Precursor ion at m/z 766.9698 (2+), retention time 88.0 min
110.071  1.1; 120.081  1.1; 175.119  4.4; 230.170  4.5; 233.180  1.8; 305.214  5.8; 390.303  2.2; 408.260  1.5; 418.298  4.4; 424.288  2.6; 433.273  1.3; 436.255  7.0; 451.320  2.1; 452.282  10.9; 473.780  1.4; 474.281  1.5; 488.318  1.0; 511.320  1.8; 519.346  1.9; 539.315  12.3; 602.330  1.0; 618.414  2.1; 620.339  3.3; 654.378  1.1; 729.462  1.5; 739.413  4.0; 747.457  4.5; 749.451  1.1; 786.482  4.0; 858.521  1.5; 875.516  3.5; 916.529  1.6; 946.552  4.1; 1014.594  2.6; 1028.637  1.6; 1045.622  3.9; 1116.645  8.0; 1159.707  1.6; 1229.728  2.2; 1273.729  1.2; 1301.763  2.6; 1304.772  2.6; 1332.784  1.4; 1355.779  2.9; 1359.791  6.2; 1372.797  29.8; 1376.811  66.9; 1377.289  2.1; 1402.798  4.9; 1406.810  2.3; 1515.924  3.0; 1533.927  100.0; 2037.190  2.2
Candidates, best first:
#1 (tmtpro)-LTVEQAVLLSR (fairly confident, 90%)
Molecular formula: C62[13C]7H122N16[15N]2O20
Intensity explained: 13%
Protein's organism: Rattus norvegicus
Observed mass: 1531.925 Da
Stretches of unproven order: L8-S10
Matched peaks: y1 = 175.119; tag ion = 305.214; a1 = 390.303; b1 = 418.298; y4 = 488.318; b2 = 519.346; b3 = 618.414; b4 = 747.457; y7 = 786.482; b5 = 875.516; b6 = 946.552; y9 = 1014.594; b7 = 1045.622

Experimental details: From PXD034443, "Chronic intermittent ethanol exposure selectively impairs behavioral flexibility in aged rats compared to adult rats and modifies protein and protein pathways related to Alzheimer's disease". The sample comes from Rattus norvegicus. Digestion protease: trypsin. The peptides were measured on Q Exactive HF.